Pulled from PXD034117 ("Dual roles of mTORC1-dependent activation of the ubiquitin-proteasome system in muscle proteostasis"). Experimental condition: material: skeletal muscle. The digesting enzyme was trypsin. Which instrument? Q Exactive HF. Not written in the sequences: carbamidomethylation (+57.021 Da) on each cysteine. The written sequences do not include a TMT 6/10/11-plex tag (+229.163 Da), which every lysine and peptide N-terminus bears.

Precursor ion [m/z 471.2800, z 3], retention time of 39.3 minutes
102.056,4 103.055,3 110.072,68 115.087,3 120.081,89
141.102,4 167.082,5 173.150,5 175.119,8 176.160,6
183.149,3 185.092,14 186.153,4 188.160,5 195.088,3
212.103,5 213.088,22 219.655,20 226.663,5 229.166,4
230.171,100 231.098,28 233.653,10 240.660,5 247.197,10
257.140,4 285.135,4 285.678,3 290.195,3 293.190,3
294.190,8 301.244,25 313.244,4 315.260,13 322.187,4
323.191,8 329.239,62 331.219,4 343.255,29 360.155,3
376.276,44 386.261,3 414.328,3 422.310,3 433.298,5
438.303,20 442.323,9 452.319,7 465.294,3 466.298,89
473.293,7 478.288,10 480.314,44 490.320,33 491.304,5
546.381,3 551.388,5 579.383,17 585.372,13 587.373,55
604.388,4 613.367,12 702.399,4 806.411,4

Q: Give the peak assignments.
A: Imm-H = 110.07, Imm-F = 120.08, int. PD-28 = 185.09, int. PN = 212.10, int. PD = 213.09, intact tag = 230.17, b_2^2+ = 233.65, int. HF-28 = 257.14, int. HF = 285.14, y_3-17^2+ = 285.68, y_3^2+ = 294.19, a_1 = 301.24, b_1 = 329.24, int. FPD = 360.16, y_1 = 376.28, a_2 = 438.30, b_2 = 466.30, y_2-17 = 473.29, y_2 = 490.32, a_3 = 585.37, y_3 = 587.37, b_3 = 613.37, y_4 = 702.40

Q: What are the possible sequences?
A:
#1 VHFPDPNK, probability 90%